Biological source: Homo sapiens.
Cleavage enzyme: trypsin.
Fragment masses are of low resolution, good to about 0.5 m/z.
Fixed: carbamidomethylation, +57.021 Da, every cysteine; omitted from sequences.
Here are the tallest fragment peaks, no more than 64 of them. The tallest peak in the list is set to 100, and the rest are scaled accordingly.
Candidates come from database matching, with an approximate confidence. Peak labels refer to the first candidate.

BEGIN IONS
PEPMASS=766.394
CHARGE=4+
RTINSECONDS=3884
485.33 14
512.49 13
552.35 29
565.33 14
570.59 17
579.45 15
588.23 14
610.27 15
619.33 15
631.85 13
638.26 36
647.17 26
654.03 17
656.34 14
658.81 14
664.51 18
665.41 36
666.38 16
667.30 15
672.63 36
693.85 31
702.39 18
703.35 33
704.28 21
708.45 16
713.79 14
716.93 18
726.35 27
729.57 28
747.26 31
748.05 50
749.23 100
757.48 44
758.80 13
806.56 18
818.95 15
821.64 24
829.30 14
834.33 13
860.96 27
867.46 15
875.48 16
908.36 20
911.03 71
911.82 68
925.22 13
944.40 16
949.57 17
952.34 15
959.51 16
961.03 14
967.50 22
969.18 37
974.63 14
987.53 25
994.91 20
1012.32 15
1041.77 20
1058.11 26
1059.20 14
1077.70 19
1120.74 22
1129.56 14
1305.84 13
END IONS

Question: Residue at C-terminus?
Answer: Lysine [K].

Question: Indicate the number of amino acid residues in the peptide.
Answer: The peptide is 28 residues long.

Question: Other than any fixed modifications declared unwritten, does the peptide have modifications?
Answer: No, none.

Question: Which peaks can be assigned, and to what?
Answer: [(821.64, "y7"), (949.57, "y8 +Q"), (1077.70, "y9 +K"), (647.17, "y11 2+ +QS"), (747.26, "y13 2+ +SI"), (911.03, "y16 2+ +TNL"), (1129.56, "b11"), (672.63, "b13 2+ +LT"), (729.57, "b14 2+ +N"), (664.51, "b7-NH3")]

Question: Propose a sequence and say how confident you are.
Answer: GKPPDVSTEAFLTNLSIQSKQEETVESK 0.99

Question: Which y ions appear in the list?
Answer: y7, y8, y9, y11, y13 and y16.

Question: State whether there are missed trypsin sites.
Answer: 1 (after K20).